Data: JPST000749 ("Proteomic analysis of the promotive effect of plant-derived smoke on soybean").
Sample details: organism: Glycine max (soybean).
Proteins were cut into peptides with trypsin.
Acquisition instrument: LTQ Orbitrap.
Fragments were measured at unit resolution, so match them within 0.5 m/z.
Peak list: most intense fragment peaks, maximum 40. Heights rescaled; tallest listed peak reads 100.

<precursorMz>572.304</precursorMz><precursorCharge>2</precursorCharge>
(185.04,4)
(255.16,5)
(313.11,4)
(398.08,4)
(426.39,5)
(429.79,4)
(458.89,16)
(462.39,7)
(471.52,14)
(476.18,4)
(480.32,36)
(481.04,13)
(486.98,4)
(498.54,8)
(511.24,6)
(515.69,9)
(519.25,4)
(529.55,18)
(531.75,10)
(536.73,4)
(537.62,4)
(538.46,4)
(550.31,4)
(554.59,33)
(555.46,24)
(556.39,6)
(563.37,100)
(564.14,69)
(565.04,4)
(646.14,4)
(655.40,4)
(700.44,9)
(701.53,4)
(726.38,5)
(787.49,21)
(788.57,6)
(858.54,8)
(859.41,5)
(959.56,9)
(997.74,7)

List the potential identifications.
LATASSDHTIK
Confidence: 99%

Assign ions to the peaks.
b5-H2O 426.39
y8++ 429.79
y9-H2O++ 471.52
y9++ 480.32
y4 498.54
y10++ 515.69
precursor-H2O++ 563.37
y6 700.44
y6 13C 701.53
y7 787.49
y7 13C 788.57
y8 858.54
y8 13C 859.41
y9 959.56
b10 997.74

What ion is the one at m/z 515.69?
m/z 515.69 is due to y10++, that is, the last 10 residues (ATASSDHTIK), charge 2+.